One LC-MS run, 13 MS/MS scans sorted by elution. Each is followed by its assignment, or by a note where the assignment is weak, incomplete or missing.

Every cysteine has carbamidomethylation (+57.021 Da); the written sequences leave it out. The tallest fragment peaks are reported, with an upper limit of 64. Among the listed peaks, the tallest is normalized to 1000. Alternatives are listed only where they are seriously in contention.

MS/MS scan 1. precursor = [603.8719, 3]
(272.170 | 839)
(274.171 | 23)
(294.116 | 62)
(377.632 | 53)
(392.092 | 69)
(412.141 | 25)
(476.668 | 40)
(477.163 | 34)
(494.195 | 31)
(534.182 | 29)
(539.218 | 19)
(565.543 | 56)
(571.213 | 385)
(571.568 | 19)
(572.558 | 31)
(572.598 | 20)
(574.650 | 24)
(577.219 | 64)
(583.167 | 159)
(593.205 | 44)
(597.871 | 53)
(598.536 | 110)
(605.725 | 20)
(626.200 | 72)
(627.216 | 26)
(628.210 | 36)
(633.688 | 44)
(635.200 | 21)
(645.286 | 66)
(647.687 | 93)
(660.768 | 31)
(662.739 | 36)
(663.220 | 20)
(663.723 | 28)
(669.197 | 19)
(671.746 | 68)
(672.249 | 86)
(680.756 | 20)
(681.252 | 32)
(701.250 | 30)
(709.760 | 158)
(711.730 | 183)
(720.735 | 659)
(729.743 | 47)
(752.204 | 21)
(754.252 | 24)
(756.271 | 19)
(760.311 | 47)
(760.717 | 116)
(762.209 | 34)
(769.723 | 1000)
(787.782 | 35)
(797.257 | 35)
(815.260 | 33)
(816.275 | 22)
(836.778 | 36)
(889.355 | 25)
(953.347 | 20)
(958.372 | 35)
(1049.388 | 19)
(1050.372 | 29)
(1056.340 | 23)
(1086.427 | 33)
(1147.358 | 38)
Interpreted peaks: 272.170 y2 +PR | 645.286 y5 +EED | 760.311 y6 +D | 889.355 y7 +E | 1056.340 y8 +S(+79.97) | 709.760 y11(2+) +PHQ | 836.778 y13(2+) +SS(+79.97) | 392.092 b3 +HSS(+79.97) | 626.200 b5 +PH | 754.252 b6 +Q | 377.632 b6(2+) | 583.167 b9(2+) +S(+79.97)ED | 647.687 b10(2+) +E | 769.723 b12(2+) +ED | 958.372 y8-H3PO4 | 1086.427 y9-H3PO4 | 660.768 y11-H3PO4(2+) | 701.250 y11-NH3(2+) | 787.782 y13-H3PO4(2+) | 294.116 b3-H3PO4 | 412.141 b7-H3PO4(2+) | 476.668 b8-H3PO4(2+) | 534.182 b9-H3PO4(2+) | 574.650 b9-NH3(2+) | 663.220 b11-H3PO4(2+) | 720.735 b12-H3PO4(2+) | 760.717 b12-H2O(2+) | 571.213 parent-H3PO4(3+) | 597.871 parent-H2O(3+) | 663.723 b11-H3PO4(2+) M+1
Top hit: HSS(+79.97)PHQS(+79.97)EDEEDPR (55%) or HS(+79.97)SPHQS(+79.97)EDEEDPR (45%)
From protein: Glycogen [starch] synthase, muscle (GYS1, P13807)
Neutral mass: 1808.594 Da

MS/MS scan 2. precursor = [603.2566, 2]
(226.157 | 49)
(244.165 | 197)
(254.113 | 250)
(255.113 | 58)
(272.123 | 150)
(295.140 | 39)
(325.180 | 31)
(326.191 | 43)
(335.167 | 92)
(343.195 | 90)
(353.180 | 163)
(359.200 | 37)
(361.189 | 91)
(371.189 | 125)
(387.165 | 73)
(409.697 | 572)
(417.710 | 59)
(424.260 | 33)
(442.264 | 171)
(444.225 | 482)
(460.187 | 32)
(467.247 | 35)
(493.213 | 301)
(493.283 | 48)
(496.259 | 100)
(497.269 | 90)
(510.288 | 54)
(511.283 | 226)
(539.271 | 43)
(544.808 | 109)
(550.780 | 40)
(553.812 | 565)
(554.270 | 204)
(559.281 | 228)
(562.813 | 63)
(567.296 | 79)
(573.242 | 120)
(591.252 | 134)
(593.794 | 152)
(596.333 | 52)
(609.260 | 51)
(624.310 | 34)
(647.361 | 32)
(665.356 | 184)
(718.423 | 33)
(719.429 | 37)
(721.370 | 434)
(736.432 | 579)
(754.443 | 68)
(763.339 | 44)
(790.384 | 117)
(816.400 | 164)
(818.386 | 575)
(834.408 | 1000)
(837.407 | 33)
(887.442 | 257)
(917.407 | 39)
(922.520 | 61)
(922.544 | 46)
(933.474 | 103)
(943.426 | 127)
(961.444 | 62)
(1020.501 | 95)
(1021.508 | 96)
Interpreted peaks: 359.200 y3 +SPR | 496.259 y4 +H | 567.296 y5 +A | 721.370 y7 +PG | 361.189 y7(2+) | 493.213 y9(2+) +PS(+79.97) | 790.384 y8-H3PO4 | 887.442 y9-H3PO4 | 444.225 y9-H3PO4(2+) | 387.165 b4-H3PO4 | 554.270 parent-H3PO4(2+)
Top hit: GYPS(+79.97)PGAHSPR (99%)
From protein: Tensin-2 (TNS2, Q63HR2)
Neutral mass: 1204.499 Da

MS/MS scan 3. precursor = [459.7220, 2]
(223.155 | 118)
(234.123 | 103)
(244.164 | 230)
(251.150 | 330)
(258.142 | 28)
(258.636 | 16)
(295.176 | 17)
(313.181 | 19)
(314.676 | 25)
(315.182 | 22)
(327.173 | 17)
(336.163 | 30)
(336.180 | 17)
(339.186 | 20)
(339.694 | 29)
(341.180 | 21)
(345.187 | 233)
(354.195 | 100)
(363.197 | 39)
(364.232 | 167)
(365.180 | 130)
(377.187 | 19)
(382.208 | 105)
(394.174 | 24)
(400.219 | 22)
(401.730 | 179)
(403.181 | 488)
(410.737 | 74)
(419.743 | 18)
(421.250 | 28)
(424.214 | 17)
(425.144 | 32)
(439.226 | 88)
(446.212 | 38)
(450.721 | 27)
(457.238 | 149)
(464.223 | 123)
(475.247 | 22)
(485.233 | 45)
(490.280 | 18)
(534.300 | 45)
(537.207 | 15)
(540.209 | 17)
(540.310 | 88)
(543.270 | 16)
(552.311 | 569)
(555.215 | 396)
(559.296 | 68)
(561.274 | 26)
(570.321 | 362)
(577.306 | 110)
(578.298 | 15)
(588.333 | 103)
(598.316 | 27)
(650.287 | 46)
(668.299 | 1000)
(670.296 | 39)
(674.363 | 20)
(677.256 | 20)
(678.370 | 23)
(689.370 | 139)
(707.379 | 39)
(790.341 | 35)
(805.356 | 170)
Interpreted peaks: 244.164 y2 +PK | 555.215 y5 +GSS(+79.97) | 668.299 y6 +L | 805.356 y7 +H | 403.181 y7(2+) | 251.150 b2 +IH | 364.232 b3 +L | 421.250 b4 +G | 313.181 y3-H3PO4 | 400.219 y4-H3PO4 | 457.238 y5-H3PO4 | 537.207 y5-H2O | 570.321 y6-H3PO4 | 650.287 y6-H2O | 707.379 y7-H3PO4 | 354.195 y7-H3PO4(2+) | 394.174 y7-H2O(2+) | 490.280 b5-H2O | 577.306 b6-H3PO4 | 674.363 b7-H3PO4 | 223.155 a2 | 410.737 parent-H3PO4(2+) | 450.721 parent-H2O(2+) | 258.142 int LGS | 425.144 int LGSS(+79.97)
Top hit: IHLGSS(+79.97)PK (85%) or IHLGS(+79.97)SPK (15%)
From protein: Kinetochore-associated protein DSN1 homolog (DSN1, Q9H410)
Neutral mass: 917.429 Da

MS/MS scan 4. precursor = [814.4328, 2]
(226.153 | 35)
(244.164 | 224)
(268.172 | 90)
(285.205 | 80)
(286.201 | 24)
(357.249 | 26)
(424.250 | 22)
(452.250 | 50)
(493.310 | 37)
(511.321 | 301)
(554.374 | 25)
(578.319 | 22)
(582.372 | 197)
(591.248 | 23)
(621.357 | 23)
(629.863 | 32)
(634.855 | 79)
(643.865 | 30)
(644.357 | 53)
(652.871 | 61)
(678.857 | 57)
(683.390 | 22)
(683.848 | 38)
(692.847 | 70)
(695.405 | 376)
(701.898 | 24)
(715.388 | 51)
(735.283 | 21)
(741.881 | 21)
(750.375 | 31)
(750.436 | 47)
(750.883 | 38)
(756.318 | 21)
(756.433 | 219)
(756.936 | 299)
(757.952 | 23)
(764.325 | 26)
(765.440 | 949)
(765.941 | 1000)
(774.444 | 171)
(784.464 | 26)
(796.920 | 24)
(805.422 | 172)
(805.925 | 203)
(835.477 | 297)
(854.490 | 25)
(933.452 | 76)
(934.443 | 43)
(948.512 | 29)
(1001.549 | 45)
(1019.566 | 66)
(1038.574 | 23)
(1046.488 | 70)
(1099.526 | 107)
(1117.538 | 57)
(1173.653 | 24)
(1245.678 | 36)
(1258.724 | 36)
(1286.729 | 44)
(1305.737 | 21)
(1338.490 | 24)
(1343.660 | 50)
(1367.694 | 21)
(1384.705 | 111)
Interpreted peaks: 244.164 y2 +PK | 357.249 y3 +L | 511.321 y5 +PG | 695.405 y7 +PS | 1046.488 y10 +PSS(+79.97) | 1343.660 y13 +PSL | 750.375 y14(2+) +R | 285.205 b2 +KR | 582.372 b5 +PSL | 933.452 b8 +PSS(+79.97) | 1117.538 b10 +PS | 1384.705 b13 +PGL | 692.847 b13(2+) | 226.153 y2-H2O | 948.512 y10-H3PO4 | 1245.678 y13-H3PO4 | 741.881 y14-NH3(2+) | 268.172 b2-NH3 | 835.477 b8-H3PO4 | 1019.566 b10-H3PO4 | 1099.526 b10-H2O | 1173.653 b12-H3PO4 | 1286.729 b13-H3PO4 | 643.865 b13-H3PO4(2+) | 683.848 b13-H2O(2+) | 554.374 a5 | 765.440 parent-H3PO4(2+) | 805.422 parent-H2O(2+) | 805.925 parent-NH3(2+) | 452.250 int PSPGL | 750.883 y14(2+) M+1 | 765.941 parent-H3PO4(2+) M+1
Top hit: KRPSLPSS(+79.97)PSPGLPK (75%) or KRPSLPS(+79.97)SPSPGLPK (25%)
From protein: Transforming growth factor beta-1-induced transcript 1 protein (TGFB1I1, O43294)
Neutral mass: 1626.851 Da

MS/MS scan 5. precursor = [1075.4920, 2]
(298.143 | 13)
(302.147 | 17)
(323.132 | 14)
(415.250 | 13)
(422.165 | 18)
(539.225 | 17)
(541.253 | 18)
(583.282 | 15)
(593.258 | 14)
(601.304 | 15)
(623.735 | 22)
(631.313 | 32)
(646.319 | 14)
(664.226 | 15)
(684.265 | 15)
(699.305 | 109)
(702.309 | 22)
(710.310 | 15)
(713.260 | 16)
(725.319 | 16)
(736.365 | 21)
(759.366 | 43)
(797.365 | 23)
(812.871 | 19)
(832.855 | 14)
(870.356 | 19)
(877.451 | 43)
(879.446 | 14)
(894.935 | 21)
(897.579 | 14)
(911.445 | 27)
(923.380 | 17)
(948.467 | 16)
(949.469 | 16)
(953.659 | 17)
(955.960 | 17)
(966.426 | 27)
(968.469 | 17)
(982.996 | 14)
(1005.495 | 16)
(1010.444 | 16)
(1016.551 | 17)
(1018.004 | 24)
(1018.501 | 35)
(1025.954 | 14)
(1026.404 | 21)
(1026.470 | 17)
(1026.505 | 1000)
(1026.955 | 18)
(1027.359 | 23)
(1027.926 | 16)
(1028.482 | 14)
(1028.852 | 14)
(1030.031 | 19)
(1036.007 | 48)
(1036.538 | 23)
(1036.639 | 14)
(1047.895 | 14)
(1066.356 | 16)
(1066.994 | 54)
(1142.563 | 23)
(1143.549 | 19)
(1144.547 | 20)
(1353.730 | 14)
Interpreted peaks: 631.313 y6 | 759.366 y8 +GA | 1353.730 y14 | 877.451 y17(2+) +RED | 302.147 y3-NH3 | 982.996 y20-H3PO4(2+) | 699.305 b7-H3PO4 | 911.445 b9-H3PO4 | 968.469 b10-H3PO4 | 1026.505 parent-H3PO4(2+) | 1066.994 parent-NH3(2+)
Top hit: SAAS(+79.97)REDLVGPEVGASPQSGR (60%) or S(+79.97)AASREDLVGPEVGASPQSGR (30%)
From protein: Ras-specific guanine nucleotide-releasing factor RalGPS2 (RALGPS2, Q86X27)
Neutral mass: 2148.969 Da

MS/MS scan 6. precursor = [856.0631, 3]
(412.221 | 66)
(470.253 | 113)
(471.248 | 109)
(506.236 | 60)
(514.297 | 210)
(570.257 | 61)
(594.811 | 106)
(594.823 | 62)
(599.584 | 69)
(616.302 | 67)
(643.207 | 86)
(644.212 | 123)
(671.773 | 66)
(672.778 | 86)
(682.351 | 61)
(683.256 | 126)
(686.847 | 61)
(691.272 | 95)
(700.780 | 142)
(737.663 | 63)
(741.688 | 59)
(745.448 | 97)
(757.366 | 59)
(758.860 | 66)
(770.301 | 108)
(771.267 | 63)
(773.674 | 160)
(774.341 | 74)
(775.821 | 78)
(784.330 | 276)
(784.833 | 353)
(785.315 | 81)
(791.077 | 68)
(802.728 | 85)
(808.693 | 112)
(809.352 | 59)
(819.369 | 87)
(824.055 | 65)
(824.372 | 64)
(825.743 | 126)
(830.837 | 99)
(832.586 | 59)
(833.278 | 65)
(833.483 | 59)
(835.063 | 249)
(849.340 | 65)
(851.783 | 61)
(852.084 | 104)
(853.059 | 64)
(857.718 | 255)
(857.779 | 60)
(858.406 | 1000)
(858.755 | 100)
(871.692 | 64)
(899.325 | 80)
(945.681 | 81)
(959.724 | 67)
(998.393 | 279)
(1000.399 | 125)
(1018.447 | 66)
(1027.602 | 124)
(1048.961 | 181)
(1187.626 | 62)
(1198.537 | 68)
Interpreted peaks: 470.253 y4 | 833.483 y7 +HIL | 1027.602 y9 +PP | 514.297 y9(2+) | 1187.626 y10 +C | 683.256 b5 | 770.301 b13(2+) | 1048.961 b18(2+) | 570.257 b10-H3PO4(2+)
Top hit: RT(+79.97)PTM(+15.99)PQEEAAACPPHILPPEK (70%) or RTPT(+79.97)M(+15.99)PQEEAAACPPHILPPEK (20%)
From protein: Cyclin-dependent kinase 12 (CDK12, Q9NYV4)
Neutral mass: 2565.167 Da

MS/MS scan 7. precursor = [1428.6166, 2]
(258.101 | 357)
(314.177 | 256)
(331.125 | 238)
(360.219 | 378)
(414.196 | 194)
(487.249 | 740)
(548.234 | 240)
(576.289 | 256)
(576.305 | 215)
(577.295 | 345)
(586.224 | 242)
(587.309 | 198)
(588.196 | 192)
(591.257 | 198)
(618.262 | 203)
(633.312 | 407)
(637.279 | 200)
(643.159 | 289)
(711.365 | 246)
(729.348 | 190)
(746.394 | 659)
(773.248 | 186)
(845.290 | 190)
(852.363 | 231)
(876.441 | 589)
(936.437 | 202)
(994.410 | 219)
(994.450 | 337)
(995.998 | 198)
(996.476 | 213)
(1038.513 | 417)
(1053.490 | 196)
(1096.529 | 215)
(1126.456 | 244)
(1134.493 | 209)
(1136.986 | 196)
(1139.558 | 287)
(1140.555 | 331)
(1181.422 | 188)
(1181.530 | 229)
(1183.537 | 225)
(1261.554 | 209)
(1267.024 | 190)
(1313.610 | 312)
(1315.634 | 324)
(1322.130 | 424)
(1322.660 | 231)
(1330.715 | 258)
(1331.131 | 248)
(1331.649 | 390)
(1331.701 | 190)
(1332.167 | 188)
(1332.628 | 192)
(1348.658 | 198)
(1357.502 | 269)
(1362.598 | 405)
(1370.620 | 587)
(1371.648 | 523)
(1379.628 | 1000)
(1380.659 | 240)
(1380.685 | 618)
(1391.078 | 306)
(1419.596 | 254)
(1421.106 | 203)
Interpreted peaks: 360.219 y3 +NVK | 576.305 y5 +SE | 633.312 y6 +G | 746.394 y7 +L | 1038.513 y9 +YE | 1139.558 y10 +T | 1380.685 y12 +LQ | 1136.986 y20(2+) | 487.249 b4 | 1379.628 parent-H3PO4(2+) | 1419.596 parent-H2O(2+) | 331.125 int SEN | 1140.555 y10 M+1
Top hit: TKQEPSS(+79.97)QGS(+79.97)QSALQTYELGSENVK (15%) or TKQEPSSQGS(+79.97)QS(+79.97)ALQTYELGSENVK (15%) or TKQEPS(+79.97)S(+79.97)QGSQSALQTYELGSENVK (15%) or TKQEPS(+79.97)SQGS(+79.97)QSALQTYELGSENVK (15%)
Neutral mass: 2855.219 Da

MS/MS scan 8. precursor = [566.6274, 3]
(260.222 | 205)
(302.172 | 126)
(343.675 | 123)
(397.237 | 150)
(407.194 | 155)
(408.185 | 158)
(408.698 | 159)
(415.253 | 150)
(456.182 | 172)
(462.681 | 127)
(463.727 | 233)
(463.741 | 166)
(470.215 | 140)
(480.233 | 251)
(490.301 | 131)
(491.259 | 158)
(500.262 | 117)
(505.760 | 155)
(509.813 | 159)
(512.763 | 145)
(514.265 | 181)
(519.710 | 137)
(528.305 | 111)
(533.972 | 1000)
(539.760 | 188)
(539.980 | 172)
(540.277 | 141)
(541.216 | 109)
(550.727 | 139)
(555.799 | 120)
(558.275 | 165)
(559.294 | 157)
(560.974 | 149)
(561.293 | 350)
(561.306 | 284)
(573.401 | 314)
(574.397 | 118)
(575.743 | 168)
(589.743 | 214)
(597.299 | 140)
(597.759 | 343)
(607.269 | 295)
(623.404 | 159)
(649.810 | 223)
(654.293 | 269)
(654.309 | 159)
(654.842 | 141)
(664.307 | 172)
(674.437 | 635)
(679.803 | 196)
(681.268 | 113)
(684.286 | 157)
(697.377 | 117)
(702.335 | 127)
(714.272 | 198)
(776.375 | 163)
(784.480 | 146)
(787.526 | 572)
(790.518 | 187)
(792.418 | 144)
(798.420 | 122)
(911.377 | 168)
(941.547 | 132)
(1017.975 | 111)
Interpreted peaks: 573.401 y5 | 674.437 y6 +T | 787.526 y7 +I | 792.418 y13(2+) | 514.265 b4 | 681.268 b5 +S(+79.97) | 911.377 b7 +TE | 456.182 b7(2+) | 776.375 b13(2+) | 407.194 b7-H3PO4(2+) | 463.741 b8-H3PO4(2+) | 597.759 b10-H2O(2+) | 654.309 b11-H2O(2+) | 533.972 parent-H3PO4(3+) | 302.172 int ITS | 415.253 int ITSI
Top hit: NKRDS(+79.97)TEITSILLK (85%)
From protein: E3 ubiquitin-protein ligase HACE1 (HACE1, Q8IYU2)
Neutral mass: 1696.860 Da

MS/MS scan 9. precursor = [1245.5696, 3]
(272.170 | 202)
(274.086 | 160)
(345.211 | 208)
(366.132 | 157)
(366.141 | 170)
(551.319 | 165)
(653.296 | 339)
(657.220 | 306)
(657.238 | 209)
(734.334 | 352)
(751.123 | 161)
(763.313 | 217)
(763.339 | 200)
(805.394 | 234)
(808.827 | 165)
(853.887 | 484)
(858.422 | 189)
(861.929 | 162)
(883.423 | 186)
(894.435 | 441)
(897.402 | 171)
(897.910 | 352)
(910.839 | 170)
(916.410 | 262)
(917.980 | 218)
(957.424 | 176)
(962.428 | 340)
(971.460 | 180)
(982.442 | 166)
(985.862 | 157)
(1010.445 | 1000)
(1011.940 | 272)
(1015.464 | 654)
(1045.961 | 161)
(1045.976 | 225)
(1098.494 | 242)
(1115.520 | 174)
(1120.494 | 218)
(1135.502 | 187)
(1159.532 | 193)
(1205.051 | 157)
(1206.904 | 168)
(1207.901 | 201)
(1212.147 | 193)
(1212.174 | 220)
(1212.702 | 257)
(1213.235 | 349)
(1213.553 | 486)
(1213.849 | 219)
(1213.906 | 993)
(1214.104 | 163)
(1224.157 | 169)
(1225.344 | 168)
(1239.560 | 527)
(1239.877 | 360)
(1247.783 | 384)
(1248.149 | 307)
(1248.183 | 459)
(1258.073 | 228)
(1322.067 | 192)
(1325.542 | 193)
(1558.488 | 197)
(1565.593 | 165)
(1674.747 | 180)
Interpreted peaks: 272.170 y2 +PR | 653.296 y5 +TLS(+79.97) | 894.435 y7 +LQ | 853.887 y15(2+) | 897.402 y16(2+) +S | 1010.445 y18(2+) +PE | 1045.976 y19(2+) +A | 1674.747 y30(2+) | 734.334 b6 | 962.428 b8 +PM | 971.460 b17(2+) | 1213.553 b22(2+) | 763.339 y6-H2O | 897.910 b16-H2O(2+) | 1205.051 b22-NH3(2+) | 1239.560 parent-H2O(3+) | 1239.877 parent-NH3(3+)
Top hit: EKEPSYPMPVQETQAPESPGENSEQALQTLS(+79.97)PR (75%) or EKEPSYPMPVQETQAPESPGENSEQALQT(+79.97)LSPR (10%)
From protein: Mitochondrial antiviral-signaling protein (MAVS, Q7Z434)
Neutral mass: 3733.687 Da

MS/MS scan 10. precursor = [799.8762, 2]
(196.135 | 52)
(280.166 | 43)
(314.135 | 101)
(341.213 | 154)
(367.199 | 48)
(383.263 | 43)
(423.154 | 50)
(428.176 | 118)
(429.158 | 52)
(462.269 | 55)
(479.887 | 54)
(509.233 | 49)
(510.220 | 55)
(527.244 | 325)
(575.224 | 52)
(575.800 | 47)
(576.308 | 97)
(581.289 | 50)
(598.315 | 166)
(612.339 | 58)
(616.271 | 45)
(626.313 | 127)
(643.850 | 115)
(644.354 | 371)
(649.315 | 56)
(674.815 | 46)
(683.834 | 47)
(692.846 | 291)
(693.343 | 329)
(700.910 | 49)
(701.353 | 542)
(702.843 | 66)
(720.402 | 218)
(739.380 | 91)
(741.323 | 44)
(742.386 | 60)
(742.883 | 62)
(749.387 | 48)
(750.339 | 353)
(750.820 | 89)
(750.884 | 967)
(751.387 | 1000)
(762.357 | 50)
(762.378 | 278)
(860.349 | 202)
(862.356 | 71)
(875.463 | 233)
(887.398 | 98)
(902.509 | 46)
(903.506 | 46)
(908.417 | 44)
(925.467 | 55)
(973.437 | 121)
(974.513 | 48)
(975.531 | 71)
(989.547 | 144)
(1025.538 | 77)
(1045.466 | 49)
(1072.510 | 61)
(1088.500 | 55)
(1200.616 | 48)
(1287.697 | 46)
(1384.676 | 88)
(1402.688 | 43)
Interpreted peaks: 575.224 y5 | 860.349 y8 +GEV | 973.437 y9 +L | 1072.510 y10 +V | 750.339 y14(2+) | 527.244 b5 | 626.313 b6 +V | 925.467 b9 +LGE | 576.308 y6-H3PO4 | 762.378 y8-H3PO4 | 875.463 y9-H3PO4 | 974.513 y10-H3PO4 | 701.353 y14-H3PO4(2+) | 741.323 y14-H2O(2+) | 509.233 b5-H2O | 510.220 b5-NH3 | 598.315 a6 | 750.884 parent-H3PO4(2+) | 314.135 int PSE | 428.176 int PSEN | 751.387 parent-H3PO4(2+) M+1
Top hit: VPSENVLGEVGS(+79.97)GFK (90%)
From protein: Very long-chain specific acyl-CoA dehydrogenase, mitochondrial (ACADVL, P49748)
Neutral mass: 1597.738 Da

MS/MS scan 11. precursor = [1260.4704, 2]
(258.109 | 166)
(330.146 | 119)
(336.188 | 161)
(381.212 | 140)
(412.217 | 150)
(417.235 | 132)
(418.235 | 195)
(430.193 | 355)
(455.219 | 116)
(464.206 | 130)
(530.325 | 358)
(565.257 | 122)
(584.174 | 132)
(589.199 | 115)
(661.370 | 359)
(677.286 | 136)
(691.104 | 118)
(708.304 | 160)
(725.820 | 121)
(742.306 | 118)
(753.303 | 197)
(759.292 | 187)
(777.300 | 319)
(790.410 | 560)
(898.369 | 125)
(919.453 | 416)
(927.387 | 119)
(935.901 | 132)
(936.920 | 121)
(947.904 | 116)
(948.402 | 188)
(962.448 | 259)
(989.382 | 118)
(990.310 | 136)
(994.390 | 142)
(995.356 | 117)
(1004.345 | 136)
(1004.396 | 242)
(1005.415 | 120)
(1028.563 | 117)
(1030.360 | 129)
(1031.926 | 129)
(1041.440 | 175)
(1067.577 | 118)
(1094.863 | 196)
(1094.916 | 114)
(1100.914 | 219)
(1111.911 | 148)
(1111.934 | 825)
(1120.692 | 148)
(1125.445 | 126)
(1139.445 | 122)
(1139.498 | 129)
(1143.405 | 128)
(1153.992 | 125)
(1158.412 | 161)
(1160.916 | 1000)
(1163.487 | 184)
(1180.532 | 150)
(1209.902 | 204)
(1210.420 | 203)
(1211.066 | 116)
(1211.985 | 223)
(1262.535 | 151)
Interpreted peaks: 530.325 y4 | 661.370 y5 +M | 790.410 y6 +E | 919.453 y7 +E | 430.193 b5 | 1125.445 y19-H3PO4(2+) | 777.300 b8-H3PO4
Top hit: TAAGEYDS(+79.97)VSES(+79.97)EDEEMLEIR (45%) or TAAGEYDSVS(+79.97)ES(+79.97)EDEEMLEIR (30%) or TAAGEYDS(+79.97)VS(+79.97)ESEDEEMLEIR (15%)
From protein: GTP-binding protein 4 (GTPBP4, Q9BZE4)
Neutral mass: 2518.926 Da

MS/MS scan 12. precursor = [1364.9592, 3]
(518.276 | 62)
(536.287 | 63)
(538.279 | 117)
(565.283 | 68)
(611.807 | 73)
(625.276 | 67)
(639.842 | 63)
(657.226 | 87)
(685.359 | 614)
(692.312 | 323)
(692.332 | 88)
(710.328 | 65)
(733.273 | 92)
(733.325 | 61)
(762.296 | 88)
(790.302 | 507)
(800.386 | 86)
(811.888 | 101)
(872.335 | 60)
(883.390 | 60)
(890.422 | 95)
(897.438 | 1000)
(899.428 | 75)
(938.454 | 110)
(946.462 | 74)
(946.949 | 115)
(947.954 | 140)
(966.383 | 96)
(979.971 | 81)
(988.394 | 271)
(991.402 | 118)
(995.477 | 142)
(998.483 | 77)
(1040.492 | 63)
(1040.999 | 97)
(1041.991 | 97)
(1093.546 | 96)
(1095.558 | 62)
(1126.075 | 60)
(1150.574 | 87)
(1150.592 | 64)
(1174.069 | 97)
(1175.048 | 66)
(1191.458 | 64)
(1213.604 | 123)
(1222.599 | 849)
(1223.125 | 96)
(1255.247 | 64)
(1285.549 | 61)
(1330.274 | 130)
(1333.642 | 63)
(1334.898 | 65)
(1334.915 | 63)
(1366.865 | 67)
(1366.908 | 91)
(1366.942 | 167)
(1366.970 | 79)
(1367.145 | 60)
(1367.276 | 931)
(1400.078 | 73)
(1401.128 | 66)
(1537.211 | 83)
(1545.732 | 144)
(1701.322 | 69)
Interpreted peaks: 685.359 y6 | 800.386 y7 +D | 897.438 y8 +P | 1093.546 y10 +PV | 1150.592 y11 +G | 811.888 y16(2+) | 946.462 y19(2+) +PTA | 1040.492 y21(2+) +ST | 1174.069 y24(2+) +PGL | 1222.599 y25(2+) +P | 790.302 b7 | 988.394 b9 +PT | 538.279 y10-H2O(2+) | 1213.604 y25-H2O(2+) | 692.332 b7-H3PO4 | 890.422 b9-H3PO4 | 733.273 int PES(+79.97)PEL | 1040.999 y21(2+) M+1
Top hit: GPES(+79.97)PELPTPSENSM(+15.99)PPGLSTPTASQEGAGPVPDPSQPTR (70%) or PGES(+79.97)PELPTPSENSM(+15.99)PPGLSTPTASQEGAGPVPDPSQPTR (20%)
Neutral mass: 4091.856 Da

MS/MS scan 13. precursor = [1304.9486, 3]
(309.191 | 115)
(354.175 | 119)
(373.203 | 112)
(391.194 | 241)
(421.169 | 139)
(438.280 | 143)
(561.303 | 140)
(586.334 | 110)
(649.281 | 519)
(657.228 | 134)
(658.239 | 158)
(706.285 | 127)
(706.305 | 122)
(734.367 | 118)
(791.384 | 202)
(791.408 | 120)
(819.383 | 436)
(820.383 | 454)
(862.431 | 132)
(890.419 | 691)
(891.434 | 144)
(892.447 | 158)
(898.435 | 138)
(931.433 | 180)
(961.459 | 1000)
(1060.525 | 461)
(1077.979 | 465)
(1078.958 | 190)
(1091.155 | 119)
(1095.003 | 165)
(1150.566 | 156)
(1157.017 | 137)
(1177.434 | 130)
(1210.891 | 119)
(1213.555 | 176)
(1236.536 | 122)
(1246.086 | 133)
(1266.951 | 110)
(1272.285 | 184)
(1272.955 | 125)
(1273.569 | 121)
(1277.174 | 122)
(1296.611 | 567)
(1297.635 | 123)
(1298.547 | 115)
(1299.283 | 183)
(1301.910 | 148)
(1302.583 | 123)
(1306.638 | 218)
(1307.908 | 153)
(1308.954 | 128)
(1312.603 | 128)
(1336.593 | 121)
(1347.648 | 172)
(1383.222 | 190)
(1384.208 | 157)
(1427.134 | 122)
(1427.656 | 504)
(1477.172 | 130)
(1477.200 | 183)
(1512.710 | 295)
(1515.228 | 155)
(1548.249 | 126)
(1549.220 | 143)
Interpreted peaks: 373.203 y3 +PEK | 1077.979 y21(2+) | 1296.611 y25(2+) | 1427.134 y27(2+) +CT | 391.194 b3 +VYQ | 649.281 b5 +EE | 706.305 b6 +G | 819.383 b7 +L | 890.419 b8 +A | 961.459 b9 +A | 1060.525 b10 +V | 1177.434 y11-H2O | 791.384 a7 | 1272.285 parent-H3PO4(3+) | 1299.283 parent-NH3(3+) | 421.169 int YQE | 438.280 int PALR | 820.383 b7 M+1
Top hit: VYQEEGLAAVCTPALRPPSPGPVLSQAPEDEGGS(+79.97)PEK (50%) or VYQEEGLAAVCTPALRPPS(+79.97)PGPVLSQAPEDEGGSPEK (25%) or VYQEEGLAAVCTPALRPPSPGPVLS(+79.97)QAPEDEGGSPEK (10%)
From protein: Sterol regulatory element-binding protein cleavage-activating protein (SCAP, Q12770)
Neutral mass: 3911.824 Da

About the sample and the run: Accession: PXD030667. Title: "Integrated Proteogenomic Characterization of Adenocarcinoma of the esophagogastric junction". Origin (species): Homo sapiens. The protein sample was treated with trypsin for digestion. The mass spectrometer was autoflex.